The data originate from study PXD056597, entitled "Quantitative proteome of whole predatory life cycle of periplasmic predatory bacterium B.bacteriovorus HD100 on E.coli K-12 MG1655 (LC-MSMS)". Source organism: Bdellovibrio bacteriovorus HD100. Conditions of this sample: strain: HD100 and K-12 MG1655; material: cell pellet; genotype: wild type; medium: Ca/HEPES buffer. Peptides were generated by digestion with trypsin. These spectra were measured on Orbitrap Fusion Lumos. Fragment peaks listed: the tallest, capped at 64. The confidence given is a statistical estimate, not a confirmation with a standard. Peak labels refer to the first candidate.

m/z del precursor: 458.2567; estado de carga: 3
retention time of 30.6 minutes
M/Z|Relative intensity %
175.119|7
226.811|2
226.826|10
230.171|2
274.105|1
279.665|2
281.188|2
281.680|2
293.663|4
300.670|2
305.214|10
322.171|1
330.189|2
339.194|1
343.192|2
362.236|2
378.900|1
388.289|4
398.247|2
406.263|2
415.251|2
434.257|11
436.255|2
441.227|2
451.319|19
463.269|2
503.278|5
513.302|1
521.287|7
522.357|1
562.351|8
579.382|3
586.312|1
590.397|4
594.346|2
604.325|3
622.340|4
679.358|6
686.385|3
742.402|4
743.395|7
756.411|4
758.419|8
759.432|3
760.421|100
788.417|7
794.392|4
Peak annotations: internal TGD (274.105); y_2-NH3++ (281.680); cleaved tag (305.214); y_3-NH3++ (339.194); a_1 (406.263); b_1 (434.257); y_1 (451.319); b_2-H2O (503.278); b_2 (521.287); y_2-NH3 (562.351); y_2 (579.382); a_3 (594.346); b_3-H2O (604.325); b_3 (622.340); b_4 (679.358); b_5 (794.392)
Sequence: [TMTpro]-ESTGDQK[TMTpro]
Match probability: 99%
Could also be: none in contention
Elemental formula: C45[13C]14H99N11[15N]4O21
Monoisotopic mass: 1371.7491 Da
Error: -0.6 ppm
Explained intensity: 31%
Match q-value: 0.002
Protein: Molybdopterin oxidoreductase, iron-sulfur binding subunit (hmoA, Q6MML9)
Residues: 1016-1022
Species: Bdellovibrio bacteriovorus